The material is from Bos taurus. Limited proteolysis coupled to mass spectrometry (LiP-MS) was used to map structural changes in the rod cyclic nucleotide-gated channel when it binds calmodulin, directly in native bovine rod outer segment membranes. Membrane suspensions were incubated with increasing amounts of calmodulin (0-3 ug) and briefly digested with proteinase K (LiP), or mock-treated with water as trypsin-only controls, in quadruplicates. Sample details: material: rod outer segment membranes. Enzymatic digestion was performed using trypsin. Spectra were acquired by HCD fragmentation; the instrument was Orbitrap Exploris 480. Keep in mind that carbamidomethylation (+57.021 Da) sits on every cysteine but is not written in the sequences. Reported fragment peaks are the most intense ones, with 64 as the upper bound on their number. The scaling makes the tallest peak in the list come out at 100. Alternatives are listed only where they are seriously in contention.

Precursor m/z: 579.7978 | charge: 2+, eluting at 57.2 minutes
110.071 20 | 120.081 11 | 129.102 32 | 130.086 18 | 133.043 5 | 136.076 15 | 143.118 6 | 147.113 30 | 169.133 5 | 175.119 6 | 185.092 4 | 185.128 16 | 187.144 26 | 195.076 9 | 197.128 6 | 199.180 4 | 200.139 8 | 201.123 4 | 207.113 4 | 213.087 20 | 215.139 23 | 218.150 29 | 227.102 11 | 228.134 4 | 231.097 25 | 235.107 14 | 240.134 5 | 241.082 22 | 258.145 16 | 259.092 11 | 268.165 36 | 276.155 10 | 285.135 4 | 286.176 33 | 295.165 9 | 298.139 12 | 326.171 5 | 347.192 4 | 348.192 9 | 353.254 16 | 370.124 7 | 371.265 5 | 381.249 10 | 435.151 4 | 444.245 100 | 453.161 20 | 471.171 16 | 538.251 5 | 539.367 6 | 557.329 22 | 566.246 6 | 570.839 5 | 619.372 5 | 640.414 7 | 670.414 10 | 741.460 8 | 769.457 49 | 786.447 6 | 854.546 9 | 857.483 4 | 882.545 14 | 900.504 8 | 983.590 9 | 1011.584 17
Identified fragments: {"y1-H2O": 129.102, "y1-NH3": 130.086, "y1": 147.113, "y2-H2O": 200.139, "y2-NH3": 201.123, "y2": 218.150, "a2": 231.097, "b2-H2O": 241.082, "b2": 259.092, "internal PEA": 298.139, "y3": 347.192, "b3-H2O": 370.124, "y4": 444.245, "b4-H2O": 471.171, "y5": 557.329, "y6": 670.414, "y8": 900.504}
Likeliest peptide: EEETLIPEAK
Conf.: 0.99
Mods: none
Calculated monoisotopic mass: 1157.5816 Da
Backbone bonds with an ion: 7 of 9
From protein: Sodium/potassium/calcium exchanger 1 (SLC24A1, Q28139)
Position in protein: 686-695
Protein's organism: Bos taurus
Precursor neutral mass: 1157.581 Da
Stretches of unproven order: E3-T4